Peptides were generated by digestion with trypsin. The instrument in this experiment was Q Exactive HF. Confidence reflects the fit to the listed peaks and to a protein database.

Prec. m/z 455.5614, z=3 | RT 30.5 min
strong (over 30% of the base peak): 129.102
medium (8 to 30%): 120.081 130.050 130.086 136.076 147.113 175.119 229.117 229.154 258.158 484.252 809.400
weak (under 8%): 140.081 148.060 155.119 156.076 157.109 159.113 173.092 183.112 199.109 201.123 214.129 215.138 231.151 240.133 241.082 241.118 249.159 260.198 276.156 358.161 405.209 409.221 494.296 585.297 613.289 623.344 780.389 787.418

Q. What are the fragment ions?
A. 129.102 (y1-H2O); 130.086 (y1-NH3); 136.076 (imm. Y); 147.113 (y1); 258.158 (b2); 260.198 (y2); 484.252 (b4); 494.296 (y4); 585.297 (a5); 613.289 (b5); 623.344 (y5)

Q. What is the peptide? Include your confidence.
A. RTPEEEEAYIK
Probability: 0.99

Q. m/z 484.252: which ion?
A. At m/z 484.252 the ion is b4, which denotes the first 4 residues (RTPE), charge 1+.

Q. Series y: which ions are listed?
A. y1, y2, y4 and y5.

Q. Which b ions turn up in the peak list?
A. b2, b4 and b5.

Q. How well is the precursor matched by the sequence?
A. The deviation from the calculated m/z of 455.5613 is +0.3 ppm.